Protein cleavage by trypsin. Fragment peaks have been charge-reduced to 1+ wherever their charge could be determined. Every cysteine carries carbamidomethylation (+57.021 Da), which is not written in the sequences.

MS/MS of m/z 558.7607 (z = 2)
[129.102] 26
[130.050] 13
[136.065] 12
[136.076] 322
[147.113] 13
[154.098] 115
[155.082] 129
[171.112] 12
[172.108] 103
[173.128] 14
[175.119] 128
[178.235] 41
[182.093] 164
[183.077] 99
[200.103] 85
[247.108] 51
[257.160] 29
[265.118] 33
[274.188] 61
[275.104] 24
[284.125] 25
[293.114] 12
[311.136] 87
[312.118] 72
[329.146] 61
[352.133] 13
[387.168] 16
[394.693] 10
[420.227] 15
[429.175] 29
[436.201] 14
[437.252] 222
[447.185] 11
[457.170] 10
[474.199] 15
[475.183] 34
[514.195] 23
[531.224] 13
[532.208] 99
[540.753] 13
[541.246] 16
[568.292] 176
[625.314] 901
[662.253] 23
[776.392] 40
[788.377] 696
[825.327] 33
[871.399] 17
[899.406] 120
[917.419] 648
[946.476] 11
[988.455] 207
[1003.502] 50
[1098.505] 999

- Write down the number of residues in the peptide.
  9 amino acid residues.

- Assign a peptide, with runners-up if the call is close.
  QAEYGMYVR
Chance of being right: 99%

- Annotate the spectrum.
  136.076 (immonium Y); 172.108 (a2); 175.119 (y1); 182.093 (b2-H2O); 183.077 (b2-NH3); 200.103 (b2); 257.160 (y2-NH3); 265.118 (internal-EY-CO); 274.188 (y2); 275.104 (internal-EY-H2O); 293.114 (internal-EY); 311.136 (b3-H2O); 312.118 (b3-NH3); 329.146 (b3); 352.133 (internal-YGM); 394.693 (y6 2+); 420.227 (y3-NH3); 437.252 (y3); 474.199 (b4-H2O); 475.183 (b4-NH3); 531.224 (b5-H2O); 532.208 (b5-NH3); 568.292 (y4); 625.314 (y5); 788.377 (y6); 825.327 (b7-H2O); 899.406 (y7-H2O); 917.419 (y7); 988.455 (y8)